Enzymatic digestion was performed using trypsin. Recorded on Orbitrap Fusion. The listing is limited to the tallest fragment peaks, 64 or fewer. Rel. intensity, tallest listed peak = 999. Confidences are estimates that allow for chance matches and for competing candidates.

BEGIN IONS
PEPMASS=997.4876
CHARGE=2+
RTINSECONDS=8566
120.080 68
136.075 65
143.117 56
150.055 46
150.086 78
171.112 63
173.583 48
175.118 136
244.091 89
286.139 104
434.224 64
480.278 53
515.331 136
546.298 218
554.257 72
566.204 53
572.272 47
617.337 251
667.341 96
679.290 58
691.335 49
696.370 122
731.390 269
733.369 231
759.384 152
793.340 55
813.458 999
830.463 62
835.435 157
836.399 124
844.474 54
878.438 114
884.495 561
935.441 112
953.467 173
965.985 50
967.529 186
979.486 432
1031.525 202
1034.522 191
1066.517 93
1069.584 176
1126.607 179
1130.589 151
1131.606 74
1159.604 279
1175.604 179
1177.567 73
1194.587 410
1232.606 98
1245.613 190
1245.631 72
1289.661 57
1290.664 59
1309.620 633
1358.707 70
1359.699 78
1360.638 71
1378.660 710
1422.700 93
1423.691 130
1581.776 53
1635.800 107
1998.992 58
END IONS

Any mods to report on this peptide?
Yes - oxidation on M10.

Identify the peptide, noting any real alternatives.
GLDQGTIDYM[+15.9949]APVAGNTVR
How sure: confident

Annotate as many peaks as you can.
175.12 y1+, 546.30 y5+, 617.34 y6+, 813.46 y8+, 884.50 y9+, 1031.53 y10+, 1194.59 y11+, 1309.62 y12+, 1422.70 y13+, 171.11 b2+, 286.14 b3+, 572.27 b6+, 967.53 y10-CH4SO+, 1130.59 y11-CH4SO+, 1177.57 y11-NH3+, 1245.61 y12-CH4SO+, 1358.71 y13-CH4SO+, 554.26 b6-H2O+, 667.34 b7-H2O+, 143.12 a2+, 244.09 internal DQ, 136.08 Y immonium, 1359.70 y13-CH4SO+ iso1, 1423.69 y13+ iso1

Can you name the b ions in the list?
b2, b3 and b6.

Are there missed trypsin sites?
There are none.

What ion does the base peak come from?
Identity of m/z 813.458: y8+ - the last 8 residues (PVAGNTVR), charge 1+.

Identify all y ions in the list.
y1, y5, y6, y8, y9, y10, y11, y12 and y13.